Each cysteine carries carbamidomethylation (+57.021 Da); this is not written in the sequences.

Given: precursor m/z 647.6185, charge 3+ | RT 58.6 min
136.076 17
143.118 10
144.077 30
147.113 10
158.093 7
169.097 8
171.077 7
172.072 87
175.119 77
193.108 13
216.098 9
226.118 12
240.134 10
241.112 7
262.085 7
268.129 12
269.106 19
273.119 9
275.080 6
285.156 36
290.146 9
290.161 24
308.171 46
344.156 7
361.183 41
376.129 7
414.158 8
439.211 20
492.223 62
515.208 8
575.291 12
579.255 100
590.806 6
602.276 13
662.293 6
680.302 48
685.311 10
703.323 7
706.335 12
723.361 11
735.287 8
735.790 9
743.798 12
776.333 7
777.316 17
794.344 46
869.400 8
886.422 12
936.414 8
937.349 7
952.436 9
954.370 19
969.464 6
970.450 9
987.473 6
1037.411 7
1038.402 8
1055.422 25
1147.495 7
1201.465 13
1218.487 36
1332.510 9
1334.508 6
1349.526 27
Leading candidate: NGIGIHMYTCNTSMADR, probability 99%
PTMs: only the fixed ones; Formula: C78H125N25O27S3; Theoretical neutral mass: 1939.8339 Da; Precursor mass error: -0.1 ppm; Explained intensity: 85%; Bonds covered: 14 of 16; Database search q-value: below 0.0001; From protein: Homogentisate 1,2-dioxygenase (hgd, A0A8C4HIJ2); Protein positions: 141-157; Taxon: Dicentrarchus labrax
Interpreted peaks: y1 = 175.119 | y2 = 290.146 | y3 = 361.183 | y4 = 492.223 | y5 = 579.255 | y6 = 680.302 | y7 = 794.344 | y8 = 954.370 | y9 = 1055.422 | y10 = 1218.487 | y11 = 1349.526 | y12(2+) = 743.798 | b2 = 172.072 | b3 = 285.156 | b7 = 723.361 | b8 = 886.422 | b9 = 987.473 | b10 = 1147.495 | y1-17 = 158.093 | y2-17 = 273.119 | y3-17 = 344.156 | y6-18 = 662.293 | y7-18 = 776.333 | y7-17 = 777.316 | y8-17 = 937.349 | y9-18 = 1037.411 | y9-17 = 1038.402 | y10-17 = 1201.465 | y11-17 = 1332.510 | y12-17(2+) = 735.287 | b3-17 = 268.129 | b6-17 = 575.291 | b7-17 = 706.335 | b8-17 = 869.400 | b9-18 = 969.464 | b9-17 = 970.450 | a2 = 144.077 | internal-NT = 216.098 | internal-HM-28 = 241.112 | internal-TC = 262.085 | internal-HM = 269.106 | internal-CN = 275.080 | internal-GIH = 308.171 | internal-TCN = 376.129 | internal-GIHM = 439.211 | immonium Y = 136.076 | y12-17(2+) M+1 = 735.790

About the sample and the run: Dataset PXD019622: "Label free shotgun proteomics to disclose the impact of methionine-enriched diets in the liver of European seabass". The sample comes from Dicentrarchus labrax. European seabass juveniles were fed plant-based diets with four dietary methionine levels (0.77%, 1%, 1.36% and 1.66% w/w; 1% is the reference diet) for 85 days in triplicate tanks. Liver proteomes of three fish per tank (nine per diet) were compared by label-free shotgun proteomics to assess the hepatic response to methionine supplementation. Conditions of this sample: material: liver; time: 85 days of feeding. Peptides were produced with trypsin as the protease. Acquisition was done on Q Exactive.